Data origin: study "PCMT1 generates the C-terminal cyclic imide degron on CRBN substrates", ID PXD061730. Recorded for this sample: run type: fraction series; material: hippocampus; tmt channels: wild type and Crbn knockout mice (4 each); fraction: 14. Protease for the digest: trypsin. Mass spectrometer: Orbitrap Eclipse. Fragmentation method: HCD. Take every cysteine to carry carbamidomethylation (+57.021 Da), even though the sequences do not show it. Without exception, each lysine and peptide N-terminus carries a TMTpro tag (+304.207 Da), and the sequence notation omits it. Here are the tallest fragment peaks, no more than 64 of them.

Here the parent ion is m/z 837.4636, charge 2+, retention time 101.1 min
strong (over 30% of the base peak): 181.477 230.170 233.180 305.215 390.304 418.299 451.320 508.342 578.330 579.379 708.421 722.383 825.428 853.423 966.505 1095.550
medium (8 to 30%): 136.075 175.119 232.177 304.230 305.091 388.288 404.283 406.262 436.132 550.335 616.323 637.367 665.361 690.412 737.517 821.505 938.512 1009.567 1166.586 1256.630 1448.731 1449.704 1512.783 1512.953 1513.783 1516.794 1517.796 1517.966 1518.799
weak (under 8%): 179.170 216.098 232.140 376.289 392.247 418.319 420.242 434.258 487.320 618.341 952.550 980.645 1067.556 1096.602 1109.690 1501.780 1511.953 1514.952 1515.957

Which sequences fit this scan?
LCSGMIEAGK (99%)

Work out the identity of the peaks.
m/z 451.320: y1
m/z 508.342: y2
m/z 579.379: y3
m/z 708.421: y4
m/z 821.505: y5
m/z 952.550: y6
m/z 1009.567: y7
m/z 1096.602: y8
m/z 1256.630: y9
m/z 418.299: b1
m/z 578.330: b2
m/z 665.361: b3
m/z 722.383: b4
m/z 853.423: b5
m/z 966.505: b6
m/z 1095.550: b7
m/z 1166.586: b8
m/z 690.412: y4-H2O
m/z 390.304: a1
m/z 550.335: a2
m/z 637.367: a3
m/z 825.428: a5
m/z 938.512: a6
m/z 1067.556: a7
m/z 305.091: int(CSG)
m/z 436.132: int(CSGM)
m/z 305.215: cleaved tag

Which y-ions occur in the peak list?
y1, y2, y3, y4, y5, y6, y7, y8 and y9.

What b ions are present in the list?
b1, b2, b3, b4, b5, b6, b7 and b8.